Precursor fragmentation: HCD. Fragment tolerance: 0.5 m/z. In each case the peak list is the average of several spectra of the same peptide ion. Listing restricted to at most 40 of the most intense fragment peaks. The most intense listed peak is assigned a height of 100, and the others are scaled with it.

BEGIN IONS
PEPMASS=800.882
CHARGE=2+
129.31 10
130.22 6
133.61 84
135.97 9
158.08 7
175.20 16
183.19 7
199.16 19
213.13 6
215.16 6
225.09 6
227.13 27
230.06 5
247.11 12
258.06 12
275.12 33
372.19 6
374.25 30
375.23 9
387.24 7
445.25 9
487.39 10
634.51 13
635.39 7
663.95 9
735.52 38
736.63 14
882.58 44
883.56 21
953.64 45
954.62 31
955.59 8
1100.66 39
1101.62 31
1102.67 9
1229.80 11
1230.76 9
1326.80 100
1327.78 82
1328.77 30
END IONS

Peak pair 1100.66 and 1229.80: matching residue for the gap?
The gap equals 129.14 and corresponds to glutamate (E), which has a residue mass of 129.04.

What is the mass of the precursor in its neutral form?
That works out to 1599.749 Da: (m/z − 1.00728) × 2.

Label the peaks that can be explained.
175.20 y1; 374.25 y4; 487.39 y5; 634.51 y6; 735.52 y7; 882.58 y8; 953.64 y9; 1100.66 y10; 1229.80 y11; 1326.80 y12; 663.95 y12++; 275.12 b2; 372.19 b3; 158.08 y1-NH3; 258.06 b2-NH3; 247.11 a2; 375.23 y4 13C; 736.63 y7 13C; 883.56 y8 13C; 954.62 y9 13C; 1101.62 y10 13C; 1230.76 y11 13C; 1327.78 y12 13C

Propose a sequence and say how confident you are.
NC[+57.0215]PEFAFTFLGAAR
Confidence: 99%

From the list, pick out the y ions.
y1, y4, y5, y6, y7, y8, y9, y10, y11 and y12.

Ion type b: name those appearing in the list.
b2 and b3.

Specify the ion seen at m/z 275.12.
Peak at m/z 275.12, assigned b2: the first 2 residues (NC), charge 1+.